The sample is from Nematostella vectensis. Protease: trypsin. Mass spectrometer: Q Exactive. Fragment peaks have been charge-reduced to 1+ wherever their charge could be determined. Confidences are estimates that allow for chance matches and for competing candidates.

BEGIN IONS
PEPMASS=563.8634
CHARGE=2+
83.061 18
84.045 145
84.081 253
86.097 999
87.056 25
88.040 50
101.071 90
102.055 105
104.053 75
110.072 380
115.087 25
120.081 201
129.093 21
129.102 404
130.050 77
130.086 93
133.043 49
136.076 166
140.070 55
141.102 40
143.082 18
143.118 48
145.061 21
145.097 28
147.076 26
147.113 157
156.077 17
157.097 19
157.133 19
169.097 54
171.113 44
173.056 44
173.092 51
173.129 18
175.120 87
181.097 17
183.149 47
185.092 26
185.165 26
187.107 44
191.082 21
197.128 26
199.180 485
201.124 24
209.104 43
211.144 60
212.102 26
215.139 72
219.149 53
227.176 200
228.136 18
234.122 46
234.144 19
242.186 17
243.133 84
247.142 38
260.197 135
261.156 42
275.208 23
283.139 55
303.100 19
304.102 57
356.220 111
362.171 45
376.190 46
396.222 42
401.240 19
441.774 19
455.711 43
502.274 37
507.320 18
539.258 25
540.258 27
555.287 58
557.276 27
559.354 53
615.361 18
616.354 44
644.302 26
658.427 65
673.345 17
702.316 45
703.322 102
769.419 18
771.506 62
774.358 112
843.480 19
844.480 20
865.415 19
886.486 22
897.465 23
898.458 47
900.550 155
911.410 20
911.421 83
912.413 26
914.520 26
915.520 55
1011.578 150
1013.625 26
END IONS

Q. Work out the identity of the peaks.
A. 147.113 [y1], 275.208 [y2], 559.354 [y5], 658.427 [y6], 771.506 [y7], 900.550 [y8], 1013.625 [y9], 507.320 [y9++], 227.176 [b2], 356.220 [b3], 129.102 [y1-H2O], 130.086 [y1-NH3], 441.774 [y8-H2O++], 199.180 [a2], 84.045 [immonium E-H2O], 84.081 [immonium K-NH3], 86.097 [immonium L/I], 87.056 [immonium N], 102.055 [immonium E]

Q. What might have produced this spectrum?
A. ILEIVGNIKK
Probability: 99%
Lower-ranked matches: nothing close

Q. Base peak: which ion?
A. The annotation at m/z 86.097 is immonium L/I, which stands for the immonium ion of leucine or isoleucine.